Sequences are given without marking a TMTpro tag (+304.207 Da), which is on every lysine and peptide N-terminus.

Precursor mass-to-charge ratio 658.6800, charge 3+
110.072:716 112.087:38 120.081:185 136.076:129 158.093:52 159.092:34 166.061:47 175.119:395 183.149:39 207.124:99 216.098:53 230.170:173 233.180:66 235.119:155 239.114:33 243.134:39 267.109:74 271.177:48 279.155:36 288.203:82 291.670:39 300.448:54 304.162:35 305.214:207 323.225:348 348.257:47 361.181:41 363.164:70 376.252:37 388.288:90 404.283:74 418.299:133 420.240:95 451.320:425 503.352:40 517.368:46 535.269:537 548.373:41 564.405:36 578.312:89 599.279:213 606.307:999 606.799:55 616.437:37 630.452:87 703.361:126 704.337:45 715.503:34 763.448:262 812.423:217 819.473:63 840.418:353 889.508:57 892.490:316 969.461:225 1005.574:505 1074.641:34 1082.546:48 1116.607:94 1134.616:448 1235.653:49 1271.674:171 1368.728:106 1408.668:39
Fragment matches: 110.072 immonium H; 112.087 immonium R-NH3; 120.081 immonium F; 158.093 y1-NH3; 175.119 y1; 207.124 int. PH-CO; 216.098 int. SQ; 235.119 int. PH; 239.114 int. HE-CO; 243.134 int. EL; 267.109 int. HE; 271.177 y2-NH3; 288.203 y2; 305.214 whole tag; 363.164 int. SQF; 420.240 b1; 535.269 b2; 578.312 a3; 606.307 b3; 703.361 b4; 763.448 y6; 812.423 a5; 840.418 b5; 892.490 y7; 969.461 b6; 1005.574 y8; 1082.546 b7; 1116.607 y9-H2O; 1134.616 y9; 1271.674 y10; 1368.728 y11; 1408.668 b10-H2O
Likeliest peptide: DDAPHELESQFILR, probability 0.99
Modifications: only the fixed ones
Elemental formula: C81[13C]7H137N21[15N]2O28
Monoisotopic mass: 1973.0179 Da
Error: +0.1 ppm
Intensity explained: 72%
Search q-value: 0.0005
Species: Homo sapiens
Precursor neutral mass: 1973.018 Da

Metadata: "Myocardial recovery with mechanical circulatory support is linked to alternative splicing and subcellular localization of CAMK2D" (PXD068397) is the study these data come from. Species sampled: Homo sapiens. Proteolysis: trypsin. Instrument = Q Exactive HF-X. Multiply charged fragments may be listed at their singly charged m/z, since the data were charge-deconvoluted.